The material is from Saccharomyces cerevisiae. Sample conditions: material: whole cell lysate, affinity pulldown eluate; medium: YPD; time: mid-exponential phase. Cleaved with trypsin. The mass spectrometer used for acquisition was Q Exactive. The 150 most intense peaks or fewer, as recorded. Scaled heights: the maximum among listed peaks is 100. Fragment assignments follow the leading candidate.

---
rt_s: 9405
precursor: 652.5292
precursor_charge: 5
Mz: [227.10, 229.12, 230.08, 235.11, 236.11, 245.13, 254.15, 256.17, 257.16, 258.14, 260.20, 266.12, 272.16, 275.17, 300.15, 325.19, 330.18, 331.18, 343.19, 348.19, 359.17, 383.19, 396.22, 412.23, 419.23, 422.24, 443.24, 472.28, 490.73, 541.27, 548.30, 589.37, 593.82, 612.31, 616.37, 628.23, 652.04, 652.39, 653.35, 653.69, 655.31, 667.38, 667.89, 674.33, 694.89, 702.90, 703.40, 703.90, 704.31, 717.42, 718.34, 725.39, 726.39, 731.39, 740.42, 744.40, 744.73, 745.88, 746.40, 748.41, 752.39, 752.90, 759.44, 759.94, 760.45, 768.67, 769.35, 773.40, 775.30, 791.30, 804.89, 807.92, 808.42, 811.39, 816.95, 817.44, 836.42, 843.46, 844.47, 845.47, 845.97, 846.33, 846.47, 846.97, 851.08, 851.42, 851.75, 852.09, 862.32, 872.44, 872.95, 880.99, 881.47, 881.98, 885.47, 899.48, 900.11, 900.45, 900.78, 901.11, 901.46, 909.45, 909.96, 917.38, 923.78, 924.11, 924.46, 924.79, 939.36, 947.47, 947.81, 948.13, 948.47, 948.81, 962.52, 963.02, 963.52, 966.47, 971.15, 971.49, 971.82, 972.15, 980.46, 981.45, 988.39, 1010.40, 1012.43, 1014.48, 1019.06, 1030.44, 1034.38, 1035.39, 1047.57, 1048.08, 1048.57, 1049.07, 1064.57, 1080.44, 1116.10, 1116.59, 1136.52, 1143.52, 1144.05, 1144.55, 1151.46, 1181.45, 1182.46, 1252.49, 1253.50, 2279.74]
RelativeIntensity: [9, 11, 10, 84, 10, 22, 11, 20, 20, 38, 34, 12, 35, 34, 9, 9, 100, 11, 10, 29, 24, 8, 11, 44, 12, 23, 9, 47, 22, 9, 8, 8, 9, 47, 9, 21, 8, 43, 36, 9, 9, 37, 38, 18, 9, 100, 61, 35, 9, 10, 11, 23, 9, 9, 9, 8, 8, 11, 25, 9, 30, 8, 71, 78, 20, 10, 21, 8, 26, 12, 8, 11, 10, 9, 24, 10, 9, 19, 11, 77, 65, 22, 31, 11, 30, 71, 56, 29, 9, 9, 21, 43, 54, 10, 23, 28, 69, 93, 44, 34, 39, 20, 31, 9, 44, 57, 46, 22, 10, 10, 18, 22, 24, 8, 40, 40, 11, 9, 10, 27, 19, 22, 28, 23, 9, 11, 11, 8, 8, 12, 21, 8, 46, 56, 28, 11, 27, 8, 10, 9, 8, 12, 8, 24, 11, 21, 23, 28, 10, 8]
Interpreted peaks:
227.10 int(PE)
229.12 int(DI)
235.11 b(2)
236.11 b(2) isotope
254.15 int(SIA-H2O)
256.17 int(IAA)
257.16 y(2)-H2O
258.14 y(2)-NH3
266.12 int(HQ)
272.16 int(SIA)
275.17 y(2)
300.15 int(DIA)
330.18 b(3)-H2O
331.18 b(3)-H2O isotope
343.19 int(SIAA)
348.19 b(3)
412.23 y(3)
419.23 b(4)
541.27 y(4)
612.31 y(5)
653.35 int(PEILAE)
667.38 y(11)++
702.90 y(12)++
703.40 y(12)++ isotope
703.90 y(12)++ 2nd isotope
725.39 y(6)
726.39 y(6) isotope
744.40 y(20)+++
744.73 y(20)+++ isotope
759.44 y(13)++
759.94 y(13)++ isotope
760.45 y(13)++ 2nd isotope
816.95 y(14)++
845.47 y(15)++
845.97 y(15)++ isotope
846.47 y(15)++ 2nd isotope
846.97 y(15)++ 3rd isotope
851.08 y(23)+++
851.42 y(23)+++ isotope
851.75 y(23)+++ 2nd isotope
852.09 y(23)+++ 3rd isotope
880.99 y(16)++
900.11 y(24)+++
923.78 y(25)+++
924.11 y(25)+++ isotope
947.47 y(26)+++
947.81 y(26)+++ isotope
948.13 y(26)+++ 2nd isotope
948.47 y(26)+++ 3rd isotope
962.52 y(17)++
963.02 y(17)++ isotope
963.52 y(17)++ 2nd isotope
971.15 y(27)+++
971.49 y(27)+++ isotope
1019.06 y(18)++
1047.57 y(19)++
1048.08 y(19)++ isotope
1048.57 y(19)++ 2nd isotope
1049.07 y(19)++ 3rd isotope
1064.57 y(9)
1116.10 y(20)++
1116.59 y(20)++ isotope
Likeliest peptide: FSIAAAFGNC[Methylthio]HGLYAGDIALRPEILAEHQK - very strong
Modified residues: methylthio (MMTS) blocking on C10 | Precursor error: -0.5 ppm | Bonds covered: 22 of 29 | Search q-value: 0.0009 | Source protein: Fructose-bisphosphate aldolase (FBA1, P14540) | Termini: one end was not made by the enzyme | Stretches of unproven order: F1-S2, G8-C10, L20-R21, P22-I24, Q29-K30